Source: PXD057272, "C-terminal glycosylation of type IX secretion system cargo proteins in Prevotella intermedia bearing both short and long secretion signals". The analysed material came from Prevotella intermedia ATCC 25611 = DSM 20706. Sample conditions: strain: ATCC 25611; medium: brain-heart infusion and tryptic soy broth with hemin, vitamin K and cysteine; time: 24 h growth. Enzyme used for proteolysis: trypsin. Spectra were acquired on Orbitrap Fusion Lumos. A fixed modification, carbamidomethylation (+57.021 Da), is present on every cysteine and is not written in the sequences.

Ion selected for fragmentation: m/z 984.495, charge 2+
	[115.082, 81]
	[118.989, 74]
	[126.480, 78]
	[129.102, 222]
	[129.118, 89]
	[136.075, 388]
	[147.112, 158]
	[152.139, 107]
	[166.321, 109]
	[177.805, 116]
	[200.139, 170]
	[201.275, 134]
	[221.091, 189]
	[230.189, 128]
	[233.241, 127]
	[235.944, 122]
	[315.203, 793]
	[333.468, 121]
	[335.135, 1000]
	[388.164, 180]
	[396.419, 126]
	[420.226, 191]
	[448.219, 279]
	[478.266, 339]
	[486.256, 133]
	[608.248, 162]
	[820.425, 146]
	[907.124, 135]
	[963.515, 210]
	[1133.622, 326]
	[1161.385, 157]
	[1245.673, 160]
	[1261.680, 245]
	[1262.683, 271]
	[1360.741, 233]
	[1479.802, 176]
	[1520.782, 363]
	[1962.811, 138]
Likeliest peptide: YGNLCVQAVVEKEYPAK
Est. probability: 99%
Mods: only the fixed ones; Theoretical neutral mass: 1966.9822 Da; Explained intensity: 72%; Cleavages seen: 10 of 16; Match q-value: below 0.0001
Peak identities:
mz,ion
129.102,y1-H2O
136.075,immonium Y
147.112,y1
200.139,y2-H2O
221.091,b2
315.203,y3
335.135,b3
388.164,int NLC
420.226,a4
448.219,b4
478.266,y4
486.256,int VEKE
608.248,b5
963.515,y8
1133.622,y10
1261.680,y11
1262.683,y11 iso1
1360.741,y12
1520.782,y13